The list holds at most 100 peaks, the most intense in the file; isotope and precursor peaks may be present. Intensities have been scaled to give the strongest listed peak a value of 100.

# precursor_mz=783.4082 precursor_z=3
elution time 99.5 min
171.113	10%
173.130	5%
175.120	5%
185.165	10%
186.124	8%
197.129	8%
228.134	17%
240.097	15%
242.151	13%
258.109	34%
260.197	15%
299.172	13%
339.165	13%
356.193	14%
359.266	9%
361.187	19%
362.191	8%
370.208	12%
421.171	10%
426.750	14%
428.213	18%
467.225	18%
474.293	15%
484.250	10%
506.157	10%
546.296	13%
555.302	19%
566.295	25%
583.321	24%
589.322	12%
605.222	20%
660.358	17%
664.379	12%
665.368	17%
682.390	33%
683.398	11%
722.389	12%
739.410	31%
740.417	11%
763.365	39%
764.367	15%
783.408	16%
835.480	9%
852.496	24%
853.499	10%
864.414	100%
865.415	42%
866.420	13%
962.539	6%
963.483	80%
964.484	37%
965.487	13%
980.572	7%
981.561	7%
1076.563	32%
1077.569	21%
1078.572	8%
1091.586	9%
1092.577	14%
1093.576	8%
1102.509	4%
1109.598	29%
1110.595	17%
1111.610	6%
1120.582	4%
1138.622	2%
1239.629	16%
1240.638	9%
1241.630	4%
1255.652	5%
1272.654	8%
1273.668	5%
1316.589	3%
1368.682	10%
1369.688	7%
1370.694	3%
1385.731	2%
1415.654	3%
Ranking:
1. QQVQVVGLQEYLVTCADDVIK (99%)
Formula: C103H170N26O34S
Precursor mass error: -2.8 ppm
Matched intensity: 83%
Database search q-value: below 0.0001
From protein: Kinesin-like protein KIF2C (Kif2c, Q922S8)
Residues: 423-443
Species: Mus musculus
Precursor neutral mass: 2347.203 Da
Fragment matches:
260.197: y2
359.266: y3
474.293: y4
589.322: y5
660.358: y6
763.365: y7
864.414: y8
963.483: y9
1076.563: y10
1239.629: y11
1368.682: y12
356.193: b3
484.250: b4
583.321: b5
682.390: b6
739.410: b7
852.496: b8
1109.598: b10
1272.654: b11
1385.731: b12
240.097: b2-NH3
339.165: b3-NH3
467.225: b4-NH3
566.295: b5-NH3
664.379: b6-H2O
665.368: b6-NH3
722.389: b7-NH3
962.539: b9-H2O
1091.586: b10-H2O
1092.577: b10-NH3
783.408: prec^3+
171.113: internal-GL
228.134: internal-QV
242.151: internal-LQ
258.109: internal-QE
299.172: internal-GLQ
421.171: internal-QEY
428.213: internal-GLQE
683.398: b6 13C
740.417: b7 13C
764.367: y7 13C
853.499: b8 13C
865.415: y8 13C
866.420: y8 13C2
964.484: y9 13C
965.487: y9 13C2
1077.569: y10 13C
1078.572: y10 13C2
1093.576: b10-NH3 13C
1110.595: b10 13C
1240.638: y11 13C
1273.668: b11 13C
1369.688: y12 13C
1370.694: y12 13C2

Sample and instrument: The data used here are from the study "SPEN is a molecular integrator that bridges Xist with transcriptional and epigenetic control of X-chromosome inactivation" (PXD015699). Sample source (organism): Mus musculus. The study asks how the Xist-binding protein SPEN mediates gene silencing during X-chromosome loss of activity in mouse embryos and embryonic stem cells. Proteomics after GFP-trap pull-down from nuclear extracts was used to identify protein partners of SPEN's SPOC domain. Sample conditions: material: nuclear extract; extract: GFP-trap immunoprecipitate. The proteins were cleaved with trypsin. Spectra were acquired by HCD fragmentation; the instrument was Q Exactive HF-X.